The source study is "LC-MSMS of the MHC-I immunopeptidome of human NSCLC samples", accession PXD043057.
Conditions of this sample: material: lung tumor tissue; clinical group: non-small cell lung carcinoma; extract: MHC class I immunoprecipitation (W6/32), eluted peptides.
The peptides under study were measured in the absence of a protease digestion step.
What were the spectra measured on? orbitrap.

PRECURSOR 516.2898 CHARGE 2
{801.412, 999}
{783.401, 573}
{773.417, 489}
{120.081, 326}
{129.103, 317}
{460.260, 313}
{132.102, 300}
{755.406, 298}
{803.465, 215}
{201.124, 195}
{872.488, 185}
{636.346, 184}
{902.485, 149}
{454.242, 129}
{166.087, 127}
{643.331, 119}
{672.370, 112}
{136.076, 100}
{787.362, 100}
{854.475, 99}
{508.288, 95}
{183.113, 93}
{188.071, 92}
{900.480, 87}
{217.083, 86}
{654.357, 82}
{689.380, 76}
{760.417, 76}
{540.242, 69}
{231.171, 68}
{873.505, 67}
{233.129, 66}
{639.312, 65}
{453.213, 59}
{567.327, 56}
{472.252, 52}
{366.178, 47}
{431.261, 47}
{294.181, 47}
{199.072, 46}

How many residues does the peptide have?
Peptide length = 9 residues.

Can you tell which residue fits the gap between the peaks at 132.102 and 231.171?
Gap 99.069: valine (V), residue mass 99.068.

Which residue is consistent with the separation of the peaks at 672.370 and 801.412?
The difference is 129.042, which corresponds to glutamate (E), residue mass 129.043.

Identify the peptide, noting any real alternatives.
EVSRISEVL (very strong, 99%)

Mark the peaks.
132.102 -> y1, 231.171 -> y2, 803.465 -> y7, 472.252 -> b4, 672.370 -> b6, 801.412 -> b7, 900.480 -> b8, 454.242 -> b4-H2O, 567.327 -> b5-H2O, 654.357 -> b6-H2O, 783.401 -> b7-H2O, 201.124 -> a2, 773.417 -> a7, 872.488 -> a8, 199.072 -> int SE-H2O, 217.083 -> int SE

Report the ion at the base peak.
The ion observed at m/z 801.412 is b7. It represents the first 7 residues (EVSRISE), charge 1+.